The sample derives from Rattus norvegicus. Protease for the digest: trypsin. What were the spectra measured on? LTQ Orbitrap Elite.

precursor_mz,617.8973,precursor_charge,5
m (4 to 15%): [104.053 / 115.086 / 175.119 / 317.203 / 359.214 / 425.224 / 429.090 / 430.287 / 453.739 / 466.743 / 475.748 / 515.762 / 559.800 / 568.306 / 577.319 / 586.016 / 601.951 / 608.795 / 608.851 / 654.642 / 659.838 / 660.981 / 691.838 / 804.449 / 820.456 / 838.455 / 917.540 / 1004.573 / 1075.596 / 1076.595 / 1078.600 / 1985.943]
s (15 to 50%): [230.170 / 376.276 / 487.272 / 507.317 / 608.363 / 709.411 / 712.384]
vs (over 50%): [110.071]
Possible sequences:
1. (tmt)-EQPQHTVM(ox)ADHSQSASHMETTMK(tmt) [90%]
2. (tmt)-EQPQHTVMADHSQSASHM(ox)ETTMK(tmt) [10%]
Same sequence; the site is what is uncertain.
PTMs: a TMT 6/10/11-plex tag on the N-terminus, oxidation on M8 and a TMT 6/10/11-plex tag on K23 | Calculated mass: 3084.4469 Da | Error: +1.0 ppm | Matched intensity: 65% | Cleavages seen: 11 of 22 | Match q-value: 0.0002 | From protein: THO complex subunit 5 homolog (Thoc5, Q68FX7) | Location: 454-476 | Species: Rattus norvegicus | Order not fixed by the main ion series: P3-Q4, V7-D10, H11-M18
Annotation, taking the likeliest candidate: 104.05 [immonium M], 110.07 [immonium H], 230.17 [intact tag], 359.21 [b1], 376.28 [y1], 425.22 [b5++], 466.74 [b6-H2O++], 475.75 [b6++], 487.27 [b2], 507.32 [y2], 608.36 [y3], 691.84 [b10++], 709.41 [y4], 712.38 [b4], 838.46 [y5]